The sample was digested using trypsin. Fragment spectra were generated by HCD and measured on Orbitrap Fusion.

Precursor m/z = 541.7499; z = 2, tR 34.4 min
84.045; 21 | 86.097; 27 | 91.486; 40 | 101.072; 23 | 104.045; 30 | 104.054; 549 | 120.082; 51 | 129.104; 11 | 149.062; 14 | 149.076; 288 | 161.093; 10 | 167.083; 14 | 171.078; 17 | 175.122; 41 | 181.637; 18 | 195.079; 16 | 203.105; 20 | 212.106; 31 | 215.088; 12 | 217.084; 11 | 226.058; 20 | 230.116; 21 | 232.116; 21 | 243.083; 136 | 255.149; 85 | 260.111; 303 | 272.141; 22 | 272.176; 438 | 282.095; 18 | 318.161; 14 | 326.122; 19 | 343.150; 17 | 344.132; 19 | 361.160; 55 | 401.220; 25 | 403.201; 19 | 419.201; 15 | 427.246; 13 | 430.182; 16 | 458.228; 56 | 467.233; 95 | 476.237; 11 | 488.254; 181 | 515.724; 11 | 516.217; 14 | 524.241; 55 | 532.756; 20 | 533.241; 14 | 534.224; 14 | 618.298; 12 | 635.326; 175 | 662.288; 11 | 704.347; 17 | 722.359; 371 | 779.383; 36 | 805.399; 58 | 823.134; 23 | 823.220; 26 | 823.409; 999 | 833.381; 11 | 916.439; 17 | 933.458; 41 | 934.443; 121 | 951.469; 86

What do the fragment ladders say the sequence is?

Converting the precursor at m/z 541.7499 (2+) to neutral mass gives 1081.485 Da.

y ions, from the C-terminus, starting at water plus a proton (19.018):
y1 175.122: +156.104 = R
y2 272.176: +97.054 = P
y3 401.220: +129.044 = E
y4 488.254: +87.034 = S
y5 635.326: +147.072 = F
y6 722.359: +87.033 = S
y7 823.409: +101.050 = T
y8 951.469: +128.060 = Q
What is left from the last y ion to MH+: 131.02 = M

b ions read from the N-terminal end; the starting point is a proton (1.007):
b2 260.111: +259.104 = a gap (could be C + R, or M + Q, in either order)
b3 361.160: +101.049 = T

The peptide assignment is MQTSFSEPR, for which the calculated mass is 1081.486 Da.

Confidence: almost certain
Peak identities: [(823.409, "y7"), (104.054, "imm(M)"), (272.176, "y2"), (722.359, "y6"), (260.111, "b2"), (488.254, "y4"), (635.326, "y5"), (243.083, "b2-NH3"), (934.443, "y8-NH3"), (467.233, "y8-H2O^2"), (951.469, "y8"), (255.149, "y2-NH3"), (805.399, "y7-H2O"), (361.160, "b3"), (120.082, "imm(F)"), (933.458, "y8-H2O"), (175.122, "y1"), (212.106, "internal-QT-H2O"), (401.220, "y3"), (101.072, "imm(Q)"), (84.045, "imm(E-H2O)"), (232.116, "a2"), (230.116, "internal-QT"), (532.756, "precursor-H2O^2"), (403.201, "y7-H2O^2"), (344.132, "b3-NH3"), (343.150, "b3-H2O"), (704.347, "y6-H2O"), (430.182, "b4-H2O"), (533.241, "precursor-NH3^2"), (618.298, "y5-NH3"), (476.237, "y8^2"), (217.084, "internal-SE")]